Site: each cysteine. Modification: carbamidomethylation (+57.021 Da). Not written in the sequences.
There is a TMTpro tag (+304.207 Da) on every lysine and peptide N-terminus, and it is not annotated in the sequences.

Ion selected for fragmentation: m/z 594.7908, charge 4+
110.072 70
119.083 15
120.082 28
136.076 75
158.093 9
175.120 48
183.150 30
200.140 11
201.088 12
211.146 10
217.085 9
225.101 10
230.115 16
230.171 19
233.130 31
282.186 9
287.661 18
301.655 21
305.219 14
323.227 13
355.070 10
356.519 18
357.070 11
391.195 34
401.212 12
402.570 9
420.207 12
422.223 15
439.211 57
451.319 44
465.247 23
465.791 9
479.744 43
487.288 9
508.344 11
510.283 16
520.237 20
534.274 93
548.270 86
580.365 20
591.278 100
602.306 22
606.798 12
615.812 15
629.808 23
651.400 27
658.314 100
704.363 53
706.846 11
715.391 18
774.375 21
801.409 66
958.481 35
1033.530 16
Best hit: CHLQDHYGPYPLAESER
Posterior probability: 99%
Modifications: only the fixed ones
Elemental formula: C98[13C]7H155N27[15N]2O32S
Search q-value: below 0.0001
Taxon: Mus musculus
Observed mass: 2375.134 Da
Order taken from the database: S15-E16
Fragment matches:
175.120	y1
391.195	y3
520.237	y4
591.278	y5
704.363	y6
801.409	y7
401.212	y7 2+
465.247	b1
602.306	b2
301.655	b2 2+
715.391	b3
422.223	b4 2+
958.481	b5
479.744	b5 2+
548.270	b6 2+
629.808	b7 2+
420.207	b7 3+
658.314	b8 2+
439.211	b8 3+
706.846	b9 2+
158.093	y1-NH3
183.150	internal PL-CO
201.088	internal AE
211.146	internal PL
217.085	internal ES
110.072	imm(H)
136.076	imm(Y)

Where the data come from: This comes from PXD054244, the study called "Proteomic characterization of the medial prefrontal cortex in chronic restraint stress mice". Biological source: Mus musculus. Sample details: material: medial prefrontal cortex. For digestion, trypsin was used. Acquisition was done on Orbitrap Fusion Lumos.